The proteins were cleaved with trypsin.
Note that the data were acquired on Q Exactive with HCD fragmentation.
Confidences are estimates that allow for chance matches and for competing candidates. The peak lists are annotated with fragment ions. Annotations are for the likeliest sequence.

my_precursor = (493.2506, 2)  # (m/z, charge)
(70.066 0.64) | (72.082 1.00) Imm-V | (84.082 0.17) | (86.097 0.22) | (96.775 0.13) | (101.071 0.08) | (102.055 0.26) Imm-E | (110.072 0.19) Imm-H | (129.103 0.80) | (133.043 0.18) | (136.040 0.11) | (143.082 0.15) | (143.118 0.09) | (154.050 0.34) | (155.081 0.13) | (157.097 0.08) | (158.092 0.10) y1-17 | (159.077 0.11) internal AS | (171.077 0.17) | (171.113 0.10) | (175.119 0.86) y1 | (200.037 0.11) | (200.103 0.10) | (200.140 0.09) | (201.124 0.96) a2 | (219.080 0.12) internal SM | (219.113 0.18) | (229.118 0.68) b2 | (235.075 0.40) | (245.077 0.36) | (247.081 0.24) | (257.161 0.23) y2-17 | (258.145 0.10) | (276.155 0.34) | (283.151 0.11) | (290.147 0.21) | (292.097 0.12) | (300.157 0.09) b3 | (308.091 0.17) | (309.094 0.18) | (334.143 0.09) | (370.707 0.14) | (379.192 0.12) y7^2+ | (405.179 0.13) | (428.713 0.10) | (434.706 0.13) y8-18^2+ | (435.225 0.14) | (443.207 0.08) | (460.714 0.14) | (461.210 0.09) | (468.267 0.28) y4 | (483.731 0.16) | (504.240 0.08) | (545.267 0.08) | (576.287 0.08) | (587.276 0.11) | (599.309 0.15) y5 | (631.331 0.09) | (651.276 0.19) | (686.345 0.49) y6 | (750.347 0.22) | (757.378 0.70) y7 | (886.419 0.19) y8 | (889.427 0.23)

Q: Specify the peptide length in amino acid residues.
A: Residue count: 9.

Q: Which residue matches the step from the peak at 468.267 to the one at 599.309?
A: It works out to 131.042, which fits methionine (M) (residue mass 131.040).

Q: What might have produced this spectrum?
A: VEASMGHVR
Chance of being right: 99%
Other possibilities: none found

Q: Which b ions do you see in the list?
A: b2 and b3.

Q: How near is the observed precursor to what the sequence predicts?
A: The computed m/z is 493.2478; the error is therefore +5.6 ppm.